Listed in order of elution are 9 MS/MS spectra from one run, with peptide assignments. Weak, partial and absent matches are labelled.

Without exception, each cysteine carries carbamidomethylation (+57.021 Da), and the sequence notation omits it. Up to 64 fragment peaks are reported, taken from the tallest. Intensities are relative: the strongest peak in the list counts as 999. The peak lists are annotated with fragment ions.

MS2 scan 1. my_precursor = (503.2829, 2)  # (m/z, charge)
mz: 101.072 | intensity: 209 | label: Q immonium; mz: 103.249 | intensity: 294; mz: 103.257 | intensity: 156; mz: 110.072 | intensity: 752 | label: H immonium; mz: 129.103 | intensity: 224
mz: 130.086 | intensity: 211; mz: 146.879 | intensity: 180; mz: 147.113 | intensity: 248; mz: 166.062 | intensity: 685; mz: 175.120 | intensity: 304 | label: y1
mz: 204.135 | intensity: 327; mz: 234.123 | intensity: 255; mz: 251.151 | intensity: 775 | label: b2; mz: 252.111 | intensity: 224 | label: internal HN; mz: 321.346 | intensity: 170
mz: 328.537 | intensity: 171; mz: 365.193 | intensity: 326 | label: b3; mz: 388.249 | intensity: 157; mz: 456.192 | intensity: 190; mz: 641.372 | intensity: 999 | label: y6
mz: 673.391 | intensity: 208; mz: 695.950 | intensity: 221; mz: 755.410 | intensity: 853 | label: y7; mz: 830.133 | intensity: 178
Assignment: IHNPAVAQR - probable, 90%

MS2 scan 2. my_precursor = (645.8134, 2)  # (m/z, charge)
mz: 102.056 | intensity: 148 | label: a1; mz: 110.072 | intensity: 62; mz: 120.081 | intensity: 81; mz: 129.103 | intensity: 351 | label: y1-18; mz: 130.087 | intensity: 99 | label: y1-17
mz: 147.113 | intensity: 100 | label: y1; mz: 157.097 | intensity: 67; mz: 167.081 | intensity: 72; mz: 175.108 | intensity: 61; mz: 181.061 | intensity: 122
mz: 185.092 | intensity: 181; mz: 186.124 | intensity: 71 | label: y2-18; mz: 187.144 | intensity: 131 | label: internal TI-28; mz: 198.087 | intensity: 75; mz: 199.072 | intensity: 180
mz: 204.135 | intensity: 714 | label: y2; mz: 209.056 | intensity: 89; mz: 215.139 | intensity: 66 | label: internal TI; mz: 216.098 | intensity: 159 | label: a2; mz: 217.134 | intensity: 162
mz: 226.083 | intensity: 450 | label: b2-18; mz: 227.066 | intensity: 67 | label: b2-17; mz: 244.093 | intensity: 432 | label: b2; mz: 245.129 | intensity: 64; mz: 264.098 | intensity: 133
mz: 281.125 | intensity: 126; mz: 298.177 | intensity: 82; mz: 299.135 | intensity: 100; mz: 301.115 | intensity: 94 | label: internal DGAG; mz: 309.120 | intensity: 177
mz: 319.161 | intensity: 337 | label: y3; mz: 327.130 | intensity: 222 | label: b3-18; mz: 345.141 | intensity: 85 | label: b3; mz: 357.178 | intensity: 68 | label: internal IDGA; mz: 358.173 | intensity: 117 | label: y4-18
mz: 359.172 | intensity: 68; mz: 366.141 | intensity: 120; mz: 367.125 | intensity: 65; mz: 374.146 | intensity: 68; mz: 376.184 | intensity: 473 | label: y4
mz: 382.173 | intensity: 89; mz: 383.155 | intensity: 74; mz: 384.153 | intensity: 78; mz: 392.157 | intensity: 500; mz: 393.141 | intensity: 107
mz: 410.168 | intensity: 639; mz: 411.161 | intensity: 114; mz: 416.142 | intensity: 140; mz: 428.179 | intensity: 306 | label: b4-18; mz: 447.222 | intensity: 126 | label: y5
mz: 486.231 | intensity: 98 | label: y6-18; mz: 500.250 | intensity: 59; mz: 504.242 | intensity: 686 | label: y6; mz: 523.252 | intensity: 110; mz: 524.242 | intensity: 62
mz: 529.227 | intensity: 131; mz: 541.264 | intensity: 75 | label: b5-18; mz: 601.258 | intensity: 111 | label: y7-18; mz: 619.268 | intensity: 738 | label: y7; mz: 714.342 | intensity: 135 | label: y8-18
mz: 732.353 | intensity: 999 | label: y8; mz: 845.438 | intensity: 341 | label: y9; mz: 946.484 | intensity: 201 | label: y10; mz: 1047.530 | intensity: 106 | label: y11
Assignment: ENTTIIDGAGDGK - confident, 99%

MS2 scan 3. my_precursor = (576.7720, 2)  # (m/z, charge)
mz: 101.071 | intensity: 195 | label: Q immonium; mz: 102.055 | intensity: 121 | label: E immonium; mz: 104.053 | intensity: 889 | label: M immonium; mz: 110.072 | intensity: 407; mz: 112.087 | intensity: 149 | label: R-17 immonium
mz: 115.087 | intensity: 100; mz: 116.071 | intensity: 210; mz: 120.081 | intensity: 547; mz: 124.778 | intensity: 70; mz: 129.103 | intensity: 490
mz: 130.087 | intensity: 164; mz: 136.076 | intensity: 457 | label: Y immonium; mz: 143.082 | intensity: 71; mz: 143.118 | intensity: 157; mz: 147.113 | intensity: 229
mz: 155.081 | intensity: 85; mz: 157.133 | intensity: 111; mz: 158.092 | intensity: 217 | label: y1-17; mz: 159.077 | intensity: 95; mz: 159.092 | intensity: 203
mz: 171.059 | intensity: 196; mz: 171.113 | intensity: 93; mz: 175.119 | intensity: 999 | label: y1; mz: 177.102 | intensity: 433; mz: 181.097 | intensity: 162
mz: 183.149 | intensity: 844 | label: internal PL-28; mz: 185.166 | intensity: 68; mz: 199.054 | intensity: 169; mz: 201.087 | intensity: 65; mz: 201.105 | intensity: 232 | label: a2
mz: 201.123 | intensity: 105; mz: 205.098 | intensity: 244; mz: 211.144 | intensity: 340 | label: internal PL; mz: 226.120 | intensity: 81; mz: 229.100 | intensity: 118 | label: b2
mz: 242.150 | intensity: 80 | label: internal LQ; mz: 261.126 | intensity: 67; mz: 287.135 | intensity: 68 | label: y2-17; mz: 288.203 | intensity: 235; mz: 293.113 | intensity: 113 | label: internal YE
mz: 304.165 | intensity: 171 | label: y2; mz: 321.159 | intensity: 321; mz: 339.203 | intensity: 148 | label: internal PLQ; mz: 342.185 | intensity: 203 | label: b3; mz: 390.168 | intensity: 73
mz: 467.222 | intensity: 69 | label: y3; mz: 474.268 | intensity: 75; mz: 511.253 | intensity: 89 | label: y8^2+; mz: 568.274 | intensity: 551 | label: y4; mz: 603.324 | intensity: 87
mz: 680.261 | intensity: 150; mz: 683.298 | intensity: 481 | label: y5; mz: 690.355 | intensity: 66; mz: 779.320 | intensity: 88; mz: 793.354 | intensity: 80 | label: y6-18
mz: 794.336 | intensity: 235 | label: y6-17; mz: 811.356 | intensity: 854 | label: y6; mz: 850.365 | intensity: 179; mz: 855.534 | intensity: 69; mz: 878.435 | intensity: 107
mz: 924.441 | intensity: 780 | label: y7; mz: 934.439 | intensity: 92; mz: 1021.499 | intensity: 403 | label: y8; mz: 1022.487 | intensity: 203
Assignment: MPLQDTYER - confident, 99%

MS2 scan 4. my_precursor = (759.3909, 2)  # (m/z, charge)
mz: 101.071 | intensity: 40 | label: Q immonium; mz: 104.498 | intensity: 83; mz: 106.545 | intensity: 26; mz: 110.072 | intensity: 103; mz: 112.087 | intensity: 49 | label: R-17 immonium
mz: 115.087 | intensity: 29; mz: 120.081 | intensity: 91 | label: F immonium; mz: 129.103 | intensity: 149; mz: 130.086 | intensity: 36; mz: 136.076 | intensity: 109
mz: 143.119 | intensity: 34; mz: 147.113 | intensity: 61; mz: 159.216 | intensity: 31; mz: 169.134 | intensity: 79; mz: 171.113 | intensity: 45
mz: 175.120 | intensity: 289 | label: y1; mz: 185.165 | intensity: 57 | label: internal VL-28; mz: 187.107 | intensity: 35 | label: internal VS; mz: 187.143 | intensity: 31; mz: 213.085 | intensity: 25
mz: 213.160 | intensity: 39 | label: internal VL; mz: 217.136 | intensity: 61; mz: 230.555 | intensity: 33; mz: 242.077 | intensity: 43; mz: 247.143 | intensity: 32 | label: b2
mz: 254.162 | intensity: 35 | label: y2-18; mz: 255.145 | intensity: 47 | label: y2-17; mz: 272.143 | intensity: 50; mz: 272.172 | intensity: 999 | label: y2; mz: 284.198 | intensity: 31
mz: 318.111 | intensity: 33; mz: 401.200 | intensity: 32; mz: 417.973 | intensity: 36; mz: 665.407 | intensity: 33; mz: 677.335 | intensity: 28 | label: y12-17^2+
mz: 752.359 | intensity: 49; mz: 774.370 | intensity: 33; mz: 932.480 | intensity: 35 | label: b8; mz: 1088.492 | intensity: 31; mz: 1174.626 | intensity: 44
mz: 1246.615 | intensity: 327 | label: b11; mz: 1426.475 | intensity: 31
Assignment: FVLVSRDDQADPR - probable, 90%

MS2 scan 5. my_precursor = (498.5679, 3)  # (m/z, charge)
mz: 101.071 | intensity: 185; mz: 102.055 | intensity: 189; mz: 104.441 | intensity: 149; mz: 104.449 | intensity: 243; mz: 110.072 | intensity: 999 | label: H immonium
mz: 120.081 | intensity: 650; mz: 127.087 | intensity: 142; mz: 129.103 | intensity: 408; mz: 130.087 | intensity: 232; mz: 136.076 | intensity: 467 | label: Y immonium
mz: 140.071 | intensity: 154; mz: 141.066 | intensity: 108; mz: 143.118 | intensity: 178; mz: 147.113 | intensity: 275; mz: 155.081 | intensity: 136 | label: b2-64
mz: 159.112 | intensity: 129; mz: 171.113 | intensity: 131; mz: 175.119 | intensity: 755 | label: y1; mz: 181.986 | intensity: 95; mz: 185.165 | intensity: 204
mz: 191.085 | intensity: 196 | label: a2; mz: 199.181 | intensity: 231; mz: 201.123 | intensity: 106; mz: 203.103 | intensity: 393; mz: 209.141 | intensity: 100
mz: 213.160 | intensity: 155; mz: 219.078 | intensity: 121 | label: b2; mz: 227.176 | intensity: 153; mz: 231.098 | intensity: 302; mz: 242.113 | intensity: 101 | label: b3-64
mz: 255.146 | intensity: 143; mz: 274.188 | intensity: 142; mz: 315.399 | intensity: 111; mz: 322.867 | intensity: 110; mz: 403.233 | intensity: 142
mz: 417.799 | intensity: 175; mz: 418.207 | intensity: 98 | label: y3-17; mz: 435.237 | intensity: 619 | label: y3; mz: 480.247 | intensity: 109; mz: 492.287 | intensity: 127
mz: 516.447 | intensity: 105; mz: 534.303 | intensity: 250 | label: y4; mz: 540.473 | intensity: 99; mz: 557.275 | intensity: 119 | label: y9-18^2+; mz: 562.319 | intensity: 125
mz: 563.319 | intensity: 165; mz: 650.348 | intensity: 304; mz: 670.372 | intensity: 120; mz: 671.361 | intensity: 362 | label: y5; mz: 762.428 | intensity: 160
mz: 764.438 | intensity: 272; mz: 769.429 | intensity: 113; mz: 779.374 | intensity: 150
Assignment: M(+15.99)ASGTDLMHVPYR - likely, 70% / MASGTDLM(+15.99)HVPYR - unlikely, 20%

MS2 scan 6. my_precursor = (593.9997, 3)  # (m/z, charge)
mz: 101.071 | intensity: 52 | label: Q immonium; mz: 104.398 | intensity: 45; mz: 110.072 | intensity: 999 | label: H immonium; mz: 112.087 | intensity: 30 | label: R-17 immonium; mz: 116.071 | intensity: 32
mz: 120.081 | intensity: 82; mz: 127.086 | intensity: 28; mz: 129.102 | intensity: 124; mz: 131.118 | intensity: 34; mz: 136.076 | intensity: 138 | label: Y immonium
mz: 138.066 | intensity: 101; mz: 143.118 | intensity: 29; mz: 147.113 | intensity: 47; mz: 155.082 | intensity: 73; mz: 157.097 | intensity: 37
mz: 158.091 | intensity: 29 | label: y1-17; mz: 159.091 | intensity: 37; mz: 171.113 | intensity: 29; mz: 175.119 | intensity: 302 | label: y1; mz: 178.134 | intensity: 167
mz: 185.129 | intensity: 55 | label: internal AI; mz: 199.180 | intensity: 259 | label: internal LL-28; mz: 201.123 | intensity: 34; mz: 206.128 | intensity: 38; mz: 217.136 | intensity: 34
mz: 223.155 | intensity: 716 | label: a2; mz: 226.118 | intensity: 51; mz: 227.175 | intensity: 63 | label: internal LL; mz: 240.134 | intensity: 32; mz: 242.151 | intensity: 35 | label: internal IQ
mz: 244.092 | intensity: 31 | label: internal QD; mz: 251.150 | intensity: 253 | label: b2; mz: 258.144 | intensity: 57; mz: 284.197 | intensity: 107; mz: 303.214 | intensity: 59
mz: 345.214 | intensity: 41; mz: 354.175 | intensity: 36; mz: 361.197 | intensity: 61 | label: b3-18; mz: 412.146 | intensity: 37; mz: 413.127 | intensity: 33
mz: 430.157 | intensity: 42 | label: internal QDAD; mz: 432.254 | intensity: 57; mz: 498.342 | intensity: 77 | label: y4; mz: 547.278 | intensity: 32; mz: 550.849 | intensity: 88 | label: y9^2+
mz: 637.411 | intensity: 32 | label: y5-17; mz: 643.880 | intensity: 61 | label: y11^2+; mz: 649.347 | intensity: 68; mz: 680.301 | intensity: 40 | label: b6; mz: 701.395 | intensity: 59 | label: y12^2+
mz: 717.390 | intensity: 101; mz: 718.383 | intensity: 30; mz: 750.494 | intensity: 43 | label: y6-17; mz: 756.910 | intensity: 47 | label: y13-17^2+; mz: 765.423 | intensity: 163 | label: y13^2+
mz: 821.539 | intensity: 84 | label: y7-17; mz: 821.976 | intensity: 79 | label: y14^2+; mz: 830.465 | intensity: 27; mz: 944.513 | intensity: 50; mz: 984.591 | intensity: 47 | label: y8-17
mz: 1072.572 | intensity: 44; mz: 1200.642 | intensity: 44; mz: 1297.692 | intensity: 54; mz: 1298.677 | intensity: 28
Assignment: HIQDADVYAIRPLLR - confident, 99%

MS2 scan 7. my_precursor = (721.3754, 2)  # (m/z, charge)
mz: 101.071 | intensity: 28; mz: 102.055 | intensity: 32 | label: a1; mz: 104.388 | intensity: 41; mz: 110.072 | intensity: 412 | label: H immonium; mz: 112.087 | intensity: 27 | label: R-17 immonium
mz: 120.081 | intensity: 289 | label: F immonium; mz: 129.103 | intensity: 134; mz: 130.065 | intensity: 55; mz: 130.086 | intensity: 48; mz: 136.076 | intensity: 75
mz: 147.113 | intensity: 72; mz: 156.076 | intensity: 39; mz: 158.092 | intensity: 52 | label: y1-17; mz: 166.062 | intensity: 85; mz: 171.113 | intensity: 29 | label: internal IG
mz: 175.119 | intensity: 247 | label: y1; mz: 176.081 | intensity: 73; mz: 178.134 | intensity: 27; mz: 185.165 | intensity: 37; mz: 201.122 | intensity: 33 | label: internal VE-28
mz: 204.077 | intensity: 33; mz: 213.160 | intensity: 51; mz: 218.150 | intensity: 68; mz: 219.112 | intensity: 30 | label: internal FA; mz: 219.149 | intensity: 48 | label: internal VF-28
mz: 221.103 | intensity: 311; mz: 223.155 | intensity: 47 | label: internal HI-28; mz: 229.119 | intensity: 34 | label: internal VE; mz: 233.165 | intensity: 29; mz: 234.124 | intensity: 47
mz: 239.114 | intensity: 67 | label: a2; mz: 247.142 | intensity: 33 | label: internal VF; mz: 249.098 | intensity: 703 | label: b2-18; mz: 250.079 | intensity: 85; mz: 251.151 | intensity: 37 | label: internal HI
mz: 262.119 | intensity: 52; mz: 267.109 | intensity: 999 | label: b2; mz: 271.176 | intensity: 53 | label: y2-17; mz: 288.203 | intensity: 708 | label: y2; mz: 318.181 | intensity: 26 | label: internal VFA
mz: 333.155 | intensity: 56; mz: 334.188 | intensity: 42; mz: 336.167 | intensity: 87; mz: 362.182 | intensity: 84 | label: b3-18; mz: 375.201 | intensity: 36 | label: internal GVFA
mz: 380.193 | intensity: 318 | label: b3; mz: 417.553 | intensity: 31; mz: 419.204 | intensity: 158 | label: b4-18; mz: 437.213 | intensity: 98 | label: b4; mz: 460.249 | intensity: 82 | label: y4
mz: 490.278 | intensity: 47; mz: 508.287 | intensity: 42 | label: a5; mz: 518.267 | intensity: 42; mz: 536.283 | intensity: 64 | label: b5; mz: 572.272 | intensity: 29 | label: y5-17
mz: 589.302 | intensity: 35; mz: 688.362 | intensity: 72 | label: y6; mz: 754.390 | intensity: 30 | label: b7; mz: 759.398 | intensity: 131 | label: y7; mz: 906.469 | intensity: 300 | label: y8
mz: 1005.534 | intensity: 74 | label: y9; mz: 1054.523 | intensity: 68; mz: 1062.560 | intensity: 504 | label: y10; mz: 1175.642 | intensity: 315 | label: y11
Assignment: EHIGVFAVEGDLR - confident, 99%

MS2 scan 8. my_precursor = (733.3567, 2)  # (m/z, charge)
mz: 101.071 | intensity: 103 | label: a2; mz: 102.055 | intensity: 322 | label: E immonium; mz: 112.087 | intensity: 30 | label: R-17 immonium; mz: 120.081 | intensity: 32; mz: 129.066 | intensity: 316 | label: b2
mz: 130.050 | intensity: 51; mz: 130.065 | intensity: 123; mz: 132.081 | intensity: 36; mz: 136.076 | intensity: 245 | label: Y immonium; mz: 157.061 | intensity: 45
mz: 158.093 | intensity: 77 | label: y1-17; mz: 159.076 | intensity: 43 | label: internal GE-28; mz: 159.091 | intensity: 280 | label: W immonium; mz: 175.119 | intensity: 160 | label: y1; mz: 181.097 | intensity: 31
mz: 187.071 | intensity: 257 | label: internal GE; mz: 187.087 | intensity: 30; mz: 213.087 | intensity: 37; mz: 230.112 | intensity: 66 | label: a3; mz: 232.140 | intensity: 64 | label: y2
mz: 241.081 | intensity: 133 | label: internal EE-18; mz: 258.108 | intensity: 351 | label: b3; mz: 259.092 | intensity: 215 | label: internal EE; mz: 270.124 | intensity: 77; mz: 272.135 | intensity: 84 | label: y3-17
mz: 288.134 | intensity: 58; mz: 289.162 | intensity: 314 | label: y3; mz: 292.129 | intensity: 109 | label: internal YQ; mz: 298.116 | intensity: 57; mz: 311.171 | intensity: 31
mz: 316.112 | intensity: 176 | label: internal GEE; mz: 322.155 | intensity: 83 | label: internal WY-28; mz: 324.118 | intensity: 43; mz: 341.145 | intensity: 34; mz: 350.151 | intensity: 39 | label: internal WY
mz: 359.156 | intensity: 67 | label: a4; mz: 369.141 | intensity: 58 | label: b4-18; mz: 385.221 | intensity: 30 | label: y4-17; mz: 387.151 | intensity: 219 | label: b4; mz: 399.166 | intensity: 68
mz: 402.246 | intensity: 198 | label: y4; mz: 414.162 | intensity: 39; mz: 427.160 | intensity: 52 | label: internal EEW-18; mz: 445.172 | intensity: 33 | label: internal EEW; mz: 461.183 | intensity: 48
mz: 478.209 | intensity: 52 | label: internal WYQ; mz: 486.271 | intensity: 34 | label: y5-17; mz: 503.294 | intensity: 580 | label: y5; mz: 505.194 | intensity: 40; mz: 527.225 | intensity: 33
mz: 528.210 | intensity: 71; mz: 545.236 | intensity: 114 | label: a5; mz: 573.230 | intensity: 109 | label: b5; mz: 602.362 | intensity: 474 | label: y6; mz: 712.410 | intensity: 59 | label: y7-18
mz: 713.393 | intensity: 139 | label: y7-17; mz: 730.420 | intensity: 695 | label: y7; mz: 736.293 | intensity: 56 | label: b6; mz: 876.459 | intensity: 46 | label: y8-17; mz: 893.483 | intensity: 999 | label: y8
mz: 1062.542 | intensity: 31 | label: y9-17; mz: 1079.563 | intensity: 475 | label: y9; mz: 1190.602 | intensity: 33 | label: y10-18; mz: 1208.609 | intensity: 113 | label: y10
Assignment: AGEEWYQVTLGGR - confident, 99%

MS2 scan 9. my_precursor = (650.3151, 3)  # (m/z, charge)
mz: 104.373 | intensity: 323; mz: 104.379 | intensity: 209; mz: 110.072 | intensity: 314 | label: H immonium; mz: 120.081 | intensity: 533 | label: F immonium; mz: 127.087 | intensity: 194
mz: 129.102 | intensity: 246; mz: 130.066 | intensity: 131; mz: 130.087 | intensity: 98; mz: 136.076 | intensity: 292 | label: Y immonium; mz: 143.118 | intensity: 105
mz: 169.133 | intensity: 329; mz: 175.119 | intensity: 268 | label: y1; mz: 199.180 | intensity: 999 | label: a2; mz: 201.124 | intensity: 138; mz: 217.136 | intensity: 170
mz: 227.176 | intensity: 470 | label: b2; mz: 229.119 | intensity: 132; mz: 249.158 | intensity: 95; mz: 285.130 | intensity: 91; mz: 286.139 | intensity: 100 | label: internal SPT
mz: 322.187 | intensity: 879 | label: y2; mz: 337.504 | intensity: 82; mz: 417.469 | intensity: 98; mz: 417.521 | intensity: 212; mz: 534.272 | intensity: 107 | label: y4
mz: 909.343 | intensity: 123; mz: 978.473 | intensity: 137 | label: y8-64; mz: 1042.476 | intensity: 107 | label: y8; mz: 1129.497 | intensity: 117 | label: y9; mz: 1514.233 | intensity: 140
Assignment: LIVWGNHSPTM(+15.99)YPDFR - probable, 90%

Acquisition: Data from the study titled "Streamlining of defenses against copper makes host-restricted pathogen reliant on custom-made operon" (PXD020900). The sample was obtained from Bordetella bronchiseptica. Sample conditions: material: cells; medium: Stainer-Scholte medium. Peptides were produced with trypsin as the protease. The peptides were measured on Q Exactive.